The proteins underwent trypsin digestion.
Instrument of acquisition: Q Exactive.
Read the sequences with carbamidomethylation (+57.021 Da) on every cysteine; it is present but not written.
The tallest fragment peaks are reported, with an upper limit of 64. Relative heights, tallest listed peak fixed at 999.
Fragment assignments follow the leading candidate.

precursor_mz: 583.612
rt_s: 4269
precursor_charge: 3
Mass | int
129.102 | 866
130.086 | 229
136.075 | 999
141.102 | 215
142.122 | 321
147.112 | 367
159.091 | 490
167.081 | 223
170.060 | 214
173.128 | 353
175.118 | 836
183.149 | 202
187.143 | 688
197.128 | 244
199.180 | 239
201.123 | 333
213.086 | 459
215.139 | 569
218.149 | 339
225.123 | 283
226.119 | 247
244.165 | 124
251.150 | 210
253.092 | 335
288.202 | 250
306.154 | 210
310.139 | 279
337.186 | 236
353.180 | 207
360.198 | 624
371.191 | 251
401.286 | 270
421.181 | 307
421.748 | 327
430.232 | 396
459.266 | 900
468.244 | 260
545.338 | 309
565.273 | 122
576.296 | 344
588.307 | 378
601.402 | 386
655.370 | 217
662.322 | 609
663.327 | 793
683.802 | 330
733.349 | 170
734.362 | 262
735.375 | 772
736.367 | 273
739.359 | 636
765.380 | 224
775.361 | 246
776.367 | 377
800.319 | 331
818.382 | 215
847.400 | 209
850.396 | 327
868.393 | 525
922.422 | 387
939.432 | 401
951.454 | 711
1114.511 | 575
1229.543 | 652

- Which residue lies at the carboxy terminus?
  Arginine, i.e. R.

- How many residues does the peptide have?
  15 residues long.

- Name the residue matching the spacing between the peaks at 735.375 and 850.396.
  Difference 115.021, in line with aspartate (D) (residue mass 115.027).

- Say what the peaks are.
  136.075  immonium Y
175.118  y1
187.143  a2
197.128  b2-H2O
215.139  b2
306.154  int(PAH)
360.198  y3
421.181  int(PAHD)
459.266  y4
588.307  y5
683.802  y11++
735.375  y6
850.396  y7
951.454  y8
1114.511  y9
1229.543  y10

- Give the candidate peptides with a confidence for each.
  - ITPAHDYTDFEVGQR	0.99

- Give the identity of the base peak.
  The ion observed at m/z 136.075 is immonium Y. It represents the immonium ion of tyrosine.

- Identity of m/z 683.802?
  The peak at m/z 683.802 comes from y11++, that is, the last 11 residues (HDYTDFEVGQR), charge 2+.

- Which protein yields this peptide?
  valine--tRNA ligase (MEDL_49971, A0A8S3U1T0), residues 343 to 357.